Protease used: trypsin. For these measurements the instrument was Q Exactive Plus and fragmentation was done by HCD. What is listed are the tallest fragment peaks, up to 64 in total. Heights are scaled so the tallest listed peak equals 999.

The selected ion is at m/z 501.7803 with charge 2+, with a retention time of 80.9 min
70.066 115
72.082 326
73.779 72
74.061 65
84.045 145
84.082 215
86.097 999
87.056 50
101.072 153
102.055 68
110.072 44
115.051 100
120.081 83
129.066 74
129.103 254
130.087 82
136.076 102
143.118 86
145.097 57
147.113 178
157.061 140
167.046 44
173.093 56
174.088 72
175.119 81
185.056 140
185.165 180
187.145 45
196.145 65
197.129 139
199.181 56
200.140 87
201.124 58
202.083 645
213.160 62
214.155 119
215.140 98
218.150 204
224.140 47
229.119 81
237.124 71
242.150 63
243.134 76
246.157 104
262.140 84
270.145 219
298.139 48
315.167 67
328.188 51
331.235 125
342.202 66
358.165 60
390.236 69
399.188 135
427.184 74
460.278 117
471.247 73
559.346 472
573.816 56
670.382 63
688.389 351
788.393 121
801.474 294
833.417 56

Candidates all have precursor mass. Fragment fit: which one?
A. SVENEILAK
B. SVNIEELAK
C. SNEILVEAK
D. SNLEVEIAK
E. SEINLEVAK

D = SNLEVEIAK.

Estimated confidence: confident
Annotated peaks: 86.097 = Imm-L/I | 202.083 = b2 | 559.346 = y5 | 688.389 = y6 | 72.082 = Imm-V | 801.474 = y7 | 129.103 = y1-H2O | 84.082 = Imm-K-NH3 | 218.150 = y2 | 147.113 = y1 | 84.045 = Imm-E-H2O | 185.056 = b2-NH3 | 331.235 = y3 | 460.278 = y4 | 215.140 = int LE-CO | 200.140 = y2-H2O | 130.087 = y1-NH3 | 229.119 = int EV | 243.134 = int LE | 427.184 = b4-NH3 | 471.247 = int LEVE | 174.088 = a2 | 102.055 = Imm-E | 315.167 = b3 | 342.202 = int LEV | 670.382 = y6-H2O | 358.165 = int EVE | 201.124 = y2-NH3 | 87.056 = Imm-N | 298.139 = b3-NH3